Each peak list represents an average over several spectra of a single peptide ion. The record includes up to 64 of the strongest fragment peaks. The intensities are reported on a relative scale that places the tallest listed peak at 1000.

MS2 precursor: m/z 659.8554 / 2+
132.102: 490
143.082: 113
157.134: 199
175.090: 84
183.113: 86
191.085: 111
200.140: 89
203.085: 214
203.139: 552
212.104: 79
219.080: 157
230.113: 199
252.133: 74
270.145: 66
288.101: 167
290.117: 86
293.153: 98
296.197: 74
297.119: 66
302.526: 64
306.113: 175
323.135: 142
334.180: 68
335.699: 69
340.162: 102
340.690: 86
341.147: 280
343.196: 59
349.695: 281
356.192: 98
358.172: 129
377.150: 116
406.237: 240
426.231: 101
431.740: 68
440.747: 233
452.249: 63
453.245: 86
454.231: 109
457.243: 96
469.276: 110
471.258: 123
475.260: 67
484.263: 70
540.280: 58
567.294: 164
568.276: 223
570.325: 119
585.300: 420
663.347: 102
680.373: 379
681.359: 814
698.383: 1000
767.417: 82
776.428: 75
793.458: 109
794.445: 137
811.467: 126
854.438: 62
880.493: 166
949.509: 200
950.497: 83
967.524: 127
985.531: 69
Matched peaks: y1 at 132.102; internal-MA-CO at 175.090; internal-SM-CO at 191.085; internal-MA at 203.085; y2 at 203.139; b2-H2O at 212.104; internal-SM at 219.080; b2 at 230.113; internal-SSM-H2O at 288.101; internal-SMA at 290.117; internal-SSM at 306.113; y3 at 334.180; b3-H2O at 340.162; b3-NH3 at 341.147; internal-TQI at 343.196; internal-QIN at 356.192; b3 at 358.172; internal-SSMA at 377.150; b4-H2O at 453.245; b4-NH3 at 454.231; internal-TQIN at 457.243; internal-QINL at 469.276; b4 at 471.258; b5-H2O at 567.294; b5-NH3 at 568.276; b5 at 585.300; b6-H2O at 680.373; b6-NH3 at 681.359; b6 at 698.383; b7-H2O at 793.458; b7-NH3 at 794.445; b7 at 811.467; b8-H2O at 880.493; b9-H2O at 967.524; b9 at 985.531
First choice: QTQINLLSSMAI (85%); else QTQLNLLSSMAI (15%)
Modifications: none; Monoisotopic mass: 1317.6962 Da; Share of listed intensity explained: 70%

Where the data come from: The specimen is from Escherichia coli. Fragmentation used: HCD.